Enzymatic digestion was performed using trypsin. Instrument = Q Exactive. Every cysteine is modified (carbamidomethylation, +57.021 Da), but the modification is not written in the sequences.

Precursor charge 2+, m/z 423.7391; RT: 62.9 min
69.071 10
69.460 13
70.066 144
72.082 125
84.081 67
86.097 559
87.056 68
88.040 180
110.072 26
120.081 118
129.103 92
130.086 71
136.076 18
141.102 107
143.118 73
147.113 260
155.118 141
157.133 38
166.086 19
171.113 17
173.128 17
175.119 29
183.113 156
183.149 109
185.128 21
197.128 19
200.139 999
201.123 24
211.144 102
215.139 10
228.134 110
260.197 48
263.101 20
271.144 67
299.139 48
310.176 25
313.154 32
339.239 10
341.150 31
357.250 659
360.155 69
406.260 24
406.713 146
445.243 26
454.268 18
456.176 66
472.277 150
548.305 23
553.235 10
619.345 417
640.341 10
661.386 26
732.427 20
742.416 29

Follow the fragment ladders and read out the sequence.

Precursor (2+) at m/z 423.7391: neutral mass 845.464 Da.

Reading from the C-terminal end, the y series starts at water plus a proton (19.018):
y1 147.113: +128.095 = K
y2 260.197: +113.084 = L/I
y3 357.250: +97.053 = P
y4 472.277: +115.027 = D
y5 619.345: +147.068 = F
y6 732.427: +113.082 = L/I
MH+ exceeds the last y ion by 114.04, corresponding to N

Peptide: NIFDPIK | calculated mass: 845.465 Da. Note that the steps do not separate L from I.

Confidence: 99%
Matched peaks: 70.07 is immonium P | 84.08 is immonium K-NH3 | 86.10 is immonium L/I | 87.06 is a_1 | 88.04 is immonium D | 120.08 is immonium F | 129.10 is y_1-H2O | 130.09 is y_1-NH3 | 147.11 is y_1 | 183.15 is internal-PI-CO | 200.14 is a_2 | 211.14 is internal-PI | 228.13 is b_2 | 260.20 is y_2 | 263.10 is internal-FD | 310.18 is y_5^2 | 339.24 is y_3-H2O | 357.25 is y_3 | 360.16 is internal-FDP | 454.27 is y_4-H2O | 472.28 is y_4 | 619.35 is y_5 | 732.43 is y_6